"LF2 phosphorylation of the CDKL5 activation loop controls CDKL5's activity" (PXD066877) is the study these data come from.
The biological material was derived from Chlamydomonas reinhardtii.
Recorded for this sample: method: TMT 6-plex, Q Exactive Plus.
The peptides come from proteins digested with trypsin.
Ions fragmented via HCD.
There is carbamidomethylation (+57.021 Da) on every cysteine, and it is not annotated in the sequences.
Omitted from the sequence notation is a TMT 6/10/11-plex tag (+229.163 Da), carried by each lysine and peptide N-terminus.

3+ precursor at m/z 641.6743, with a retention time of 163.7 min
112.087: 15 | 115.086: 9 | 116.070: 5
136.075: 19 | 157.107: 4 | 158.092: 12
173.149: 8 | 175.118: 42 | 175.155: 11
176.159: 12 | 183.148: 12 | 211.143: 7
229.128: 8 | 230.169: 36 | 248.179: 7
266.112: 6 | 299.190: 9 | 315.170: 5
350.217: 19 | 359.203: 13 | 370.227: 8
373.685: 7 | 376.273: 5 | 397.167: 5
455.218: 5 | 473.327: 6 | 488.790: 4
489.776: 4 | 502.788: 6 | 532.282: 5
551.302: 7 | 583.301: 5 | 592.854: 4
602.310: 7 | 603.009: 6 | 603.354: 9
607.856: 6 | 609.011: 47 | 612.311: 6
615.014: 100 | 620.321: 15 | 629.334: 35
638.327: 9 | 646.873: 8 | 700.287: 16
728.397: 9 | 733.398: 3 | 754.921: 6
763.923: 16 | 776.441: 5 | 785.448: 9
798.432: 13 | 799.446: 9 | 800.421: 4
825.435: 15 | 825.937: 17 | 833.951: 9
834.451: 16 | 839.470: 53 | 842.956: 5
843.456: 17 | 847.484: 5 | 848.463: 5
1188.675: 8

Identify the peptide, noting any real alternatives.
S[Phospho]AYSPLRPLPGTGAAR (near certain, 98%)

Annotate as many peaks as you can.
175.118 y1 +R, 532.282 y6, 629.334 y7 +P, 315.170 y7 2+, 839.470 y9 +PL, 603.354 y12 2+ +PLR, 646.873 y13 2+ +S, 728.397 y14 2+ +Y, 763.923 y15 2+ +A, 397.167 b1 +S[Phospho], 157.107 y1-H2O, 158.092 y1-NH3, 229.128 y2-NH3, 612.311 y7-NH3, 489.776 y10-NH3 2+, 1188.675 y12-NH3, 370.227 b2-H3PO4, 620.321 b4-H3PO4, 700.287 b4-H2O, 754.921 b13-H3PO4 2+, 609.011 prec-H3PO4 3+, 183.148 internal-PL-CO, 211.143 internal-PL, 112.087 imm R-NH3, 136.075 imm Y, 230.169 tag ion